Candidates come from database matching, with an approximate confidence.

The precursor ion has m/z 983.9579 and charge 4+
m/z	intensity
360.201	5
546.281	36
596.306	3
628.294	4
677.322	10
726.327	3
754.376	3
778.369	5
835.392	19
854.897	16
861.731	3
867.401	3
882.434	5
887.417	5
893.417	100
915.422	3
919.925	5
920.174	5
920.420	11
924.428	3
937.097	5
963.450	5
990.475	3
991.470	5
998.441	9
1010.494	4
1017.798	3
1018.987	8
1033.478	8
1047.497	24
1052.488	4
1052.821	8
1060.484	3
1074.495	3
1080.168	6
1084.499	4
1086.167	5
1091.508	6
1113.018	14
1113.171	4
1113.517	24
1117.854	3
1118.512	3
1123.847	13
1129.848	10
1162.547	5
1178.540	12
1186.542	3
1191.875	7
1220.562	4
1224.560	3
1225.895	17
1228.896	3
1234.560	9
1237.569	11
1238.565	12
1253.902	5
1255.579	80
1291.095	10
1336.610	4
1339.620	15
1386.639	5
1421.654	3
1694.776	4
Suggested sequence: VSAPPGSSAQQNMPPQMMGGPIQASAEVAQQGTMWQGR + a sodium ion in place of a proton (+21.982 Da) (site open) [90%]
Protein: AT-rich interactive domain-containing protein 1A (Arid1a, A2BH40)
Residues: 1465-1502
Species: Mus musculus
Identified fragments: y3 = 360.201 | y4 = 546.281 | b7 = 596.306 | y5 = 677.322 | b9 = 754.376 | y6 = 778.369 | y7 = 835.392 | b10 = 882.434 | y8 = 963.450 | y18²⁺ = 990.475 | b11 = 1010.494 | y19²⁺ = 1018.987 | y20²⁺ = 1047.497 | y9 = 1091.508 | y21²⁺ = 1113.018 | y21²⁺ 13C = 1113.517 | y10 = 1162.547 | y22²⁺ = 1178.540 | b13-H2O = 1237.569 | b13-H2O 13C = 1238.565 | b13 = 1255.579 | y24²⁺ = 1291.095 | y25²⁺ = 1339.620

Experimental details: Species of origin: Mus musculus. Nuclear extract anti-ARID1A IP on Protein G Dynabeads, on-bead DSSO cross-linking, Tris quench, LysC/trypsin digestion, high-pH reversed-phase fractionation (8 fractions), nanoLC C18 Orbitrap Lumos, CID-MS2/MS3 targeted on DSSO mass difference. Sample details: strain: mouse embryonic stem cells; material: nuclear extract; treatment: DSSO cross-linking; extract: anti-ARID1A immunoprecipitation, high-pH reversed-phase fractionated. Protease for the digest: trypsin. For these measurements the instrument was Orbitrap Fusion Lumos and fragmentation was done by CID.